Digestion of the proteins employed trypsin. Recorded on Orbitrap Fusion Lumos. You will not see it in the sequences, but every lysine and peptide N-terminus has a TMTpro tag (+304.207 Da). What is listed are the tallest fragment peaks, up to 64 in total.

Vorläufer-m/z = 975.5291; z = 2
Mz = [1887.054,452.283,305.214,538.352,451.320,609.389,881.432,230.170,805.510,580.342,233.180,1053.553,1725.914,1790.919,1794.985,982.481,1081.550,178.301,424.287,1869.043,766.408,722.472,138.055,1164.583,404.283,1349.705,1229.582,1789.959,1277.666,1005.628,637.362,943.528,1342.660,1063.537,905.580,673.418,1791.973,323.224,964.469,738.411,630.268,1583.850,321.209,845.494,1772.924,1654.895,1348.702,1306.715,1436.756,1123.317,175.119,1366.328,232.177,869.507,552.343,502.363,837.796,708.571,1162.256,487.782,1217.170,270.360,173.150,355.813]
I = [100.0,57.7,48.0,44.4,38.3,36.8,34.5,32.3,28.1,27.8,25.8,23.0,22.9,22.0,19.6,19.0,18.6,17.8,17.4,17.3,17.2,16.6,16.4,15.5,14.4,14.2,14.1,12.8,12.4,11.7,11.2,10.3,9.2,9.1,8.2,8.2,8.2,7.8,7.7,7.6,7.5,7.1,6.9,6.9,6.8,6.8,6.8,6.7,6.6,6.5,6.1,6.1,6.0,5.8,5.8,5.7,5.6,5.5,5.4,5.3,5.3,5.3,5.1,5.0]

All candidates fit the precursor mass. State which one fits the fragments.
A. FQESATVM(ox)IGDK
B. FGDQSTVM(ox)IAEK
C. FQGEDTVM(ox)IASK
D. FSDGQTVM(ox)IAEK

Answer: C

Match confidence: 99%
Annotated peaks:
305.214 → whole tag
424.287 → a1
451.320 → y1
452.283 → b1
538.352 → y2
552.343 → a2
580.342 → b2
609.389 → y3
637.362 → b3
722.472 → y4
738.411 → a4
766.408 → b4
805.510 → y5-CH4SO
869.507 → y5
881.432 → b5
943.528 → precursor-CH4SO++
964.469 → b6-H2O
982.481 → b6
1005.628 → y7-CH4SO
1053.553 → a7
1063.537 → b7-H2O
1081.550 → b7
1164.583 → b8-CH4SO
1277.666 → b9-CH4SO
1306.715 → y10-CH4SO
1348.702 → b10-CH4SO